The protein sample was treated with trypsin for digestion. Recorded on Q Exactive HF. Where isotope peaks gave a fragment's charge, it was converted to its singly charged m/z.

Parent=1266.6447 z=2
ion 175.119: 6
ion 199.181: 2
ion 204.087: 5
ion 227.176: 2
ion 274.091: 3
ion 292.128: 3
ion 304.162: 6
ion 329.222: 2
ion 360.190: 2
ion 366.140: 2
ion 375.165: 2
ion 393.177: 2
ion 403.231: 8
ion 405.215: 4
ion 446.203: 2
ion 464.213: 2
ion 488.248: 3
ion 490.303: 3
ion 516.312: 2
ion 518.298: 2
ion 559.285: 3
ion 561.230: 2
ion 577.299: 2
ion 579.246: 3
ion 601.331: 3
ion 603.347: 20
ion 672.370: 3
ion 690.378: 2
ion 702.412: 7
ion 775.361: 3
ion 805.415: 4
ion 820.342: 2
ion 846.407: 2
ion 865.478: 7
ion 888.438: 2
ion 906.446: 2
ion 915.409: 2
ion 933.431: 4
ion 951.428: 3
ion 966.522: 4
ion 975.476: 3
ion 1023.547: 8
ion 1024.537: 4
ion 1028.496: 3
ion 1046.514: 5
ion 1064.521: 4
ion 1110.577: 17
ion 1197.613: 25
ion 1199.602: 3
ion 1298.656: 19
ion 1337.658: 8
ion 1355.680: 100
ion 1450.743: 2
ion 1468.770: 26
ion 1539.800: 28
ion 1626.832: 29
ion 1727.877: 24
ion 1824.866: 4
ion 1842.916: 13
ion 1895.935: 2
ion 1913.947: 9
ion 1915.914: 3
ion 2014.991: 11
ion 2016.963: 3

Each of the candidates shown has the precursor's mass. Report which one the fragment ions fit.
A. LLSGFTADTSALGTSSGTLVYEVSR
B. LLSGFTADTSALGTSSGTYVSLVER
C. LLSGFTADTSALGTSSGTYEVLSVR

Option B. In terms of matched b and y ions, the counts are 21 for A, 27 for B and 22 for C.

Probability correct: 99%
Ion assignments:
175.119 y1
304.162 y2
403.231 y3
516.312 y4
603.347 y5
702.412 y6
865.478 y7
966.522 y8
1023.547 y9
1110.577 y10
1197.613 y11
1298.656 y12
1355.680 y13
1468.770 y14
1539.800 y15
1626.832 y16
1727.877 y17
1842.916 y18
1913.947 y19
2014.991 y20
227.176 b2
518.298 b5
690.378 b7
805.415 b8
906.446 b9
1064.521 b11
2016.963 b21
1337.658 y13-H2O
1450.743 y14-H2O
1895.935 y19-H2O
601.331 b6-H2O
672.370 b7-H2O
888.438 b9-H2O
975.476 b10-H2O
1046.514 b11-H2O
199.181 a2
490.303 a5
292.128 int. SGF
393.177 int. SGFT
405.215 int. LSGF